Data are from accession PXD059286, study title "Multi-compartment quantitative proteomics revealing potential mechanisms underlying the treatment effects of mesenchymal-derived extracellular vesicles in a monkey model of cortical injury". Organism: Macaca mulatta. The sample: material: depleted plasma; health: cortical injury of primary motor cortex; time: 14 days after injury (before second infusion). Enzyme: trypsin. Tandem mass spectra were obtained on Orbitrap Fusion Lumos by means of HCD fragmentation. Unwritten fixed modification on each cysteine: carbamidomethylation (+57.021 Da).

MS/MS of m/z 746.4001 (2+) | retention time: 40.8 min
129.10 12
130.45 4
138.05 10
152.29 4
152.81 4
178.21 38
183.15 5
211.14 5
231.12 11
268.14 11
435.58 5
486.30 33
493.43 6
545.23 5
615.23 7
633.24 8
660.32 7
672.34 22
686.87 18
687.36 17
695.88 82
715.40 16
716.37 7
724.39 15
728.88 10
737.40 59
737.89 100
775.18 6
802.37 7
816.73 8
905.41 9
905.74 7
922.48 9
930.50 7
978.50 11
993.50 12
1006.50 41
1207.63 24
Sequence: QRTLSYQEPLRT, probability 90%
Modifications: none | Chemical formula: C64H106N20O21 | Precursor mass error: +1.0 ppm | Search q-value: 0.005 | Protein match: Coagulation factor XIII B chain (F13B, F6XAB8) | Residues: 650-661 | Protein's organism: Macaca mulatta | Observed mass: 1490.786 Da | Residues the ladder does not order: Q1-R2, T3-L4, S5-E8, P9-R11
Fragment matches:
129.10 12 ?
130.45 4 ?
138.05 10 ?
152.29 4 ?
152.81 4 ?
178.21 38 ?
183.15 5 int. PL-CO
211.14 5 int. PL
231.12 11 ?
268.14 11 b2-NH3
435.58 5 ?
486.30 33 y4
493.43 6 ?
545.23 5 ?
615.23 7 ?
633.24 8 ?
660.32 7 ?
672.34 22 ?
686.87 18 b11^2
687.36 17 ?
695.88 82 ?
715.40 16 ?
716.37 7 ?
724.39 15 ?
728.88 10 ?
737.40 59 parent-H2O^2
737.89 100 parent-NH3^2
775.18 6 ?
802.37 7 ?
816.73 8 ?
905.41 9 ?
905.74 7 ?
922.48 9 ?
930.50 7 ?
978.50 11 a8
993.50 12 y8
1006.50 41 b8
1207.63 24 y10